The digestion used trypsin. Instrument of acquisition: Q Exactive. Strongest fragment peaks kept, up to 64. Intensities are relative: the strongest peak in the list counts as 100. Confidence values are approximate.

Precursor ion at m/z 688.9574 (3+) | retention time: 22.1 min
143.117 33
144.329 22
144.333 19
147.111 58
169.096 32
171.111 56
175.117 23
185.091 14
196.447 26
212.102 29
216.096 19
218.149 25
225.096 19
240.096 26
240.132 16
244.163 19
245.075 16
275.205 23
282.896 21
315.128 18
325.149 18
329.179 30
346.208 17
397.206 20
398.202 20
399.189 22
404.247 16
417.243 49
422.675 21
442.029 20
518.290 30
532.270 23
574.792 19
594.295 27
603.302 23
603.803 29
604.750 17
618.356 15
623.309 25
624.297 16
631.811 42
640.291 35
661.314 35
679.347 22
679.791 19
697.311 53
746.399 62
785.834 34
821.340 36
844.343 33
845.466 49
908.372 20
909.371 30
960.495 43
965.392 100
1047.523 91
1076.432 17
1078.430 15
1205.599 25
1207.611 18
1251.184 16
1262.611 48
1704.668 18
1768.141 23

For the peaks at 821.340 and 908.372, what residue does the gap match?
The match is serine (S): gap 87.032, residue mass 87.032.

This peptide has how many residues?
The peptide is 19 residues long.

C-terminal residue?
Lysine [K].

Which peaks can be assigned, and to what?
147.111 y1+, 169.096 b2+, 218.149 y2+, 315.128 internal DAQ, 329.179 y3-NH3+, 346.208 y3+, 397.206 b4+, 417.243 y4+, 532.270 y5+, 640.291 b6+, 661.314 y6+, 697.311 b7+, 821.340 y7+, 844.343 b8+, 908.372 y8+, 965.392 y9+, 1076.432 y10-NH3+

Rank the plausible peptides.
APVEQDGM[+15.9949]QQGSC[+57.0215]EDAQAK (confident, 99%)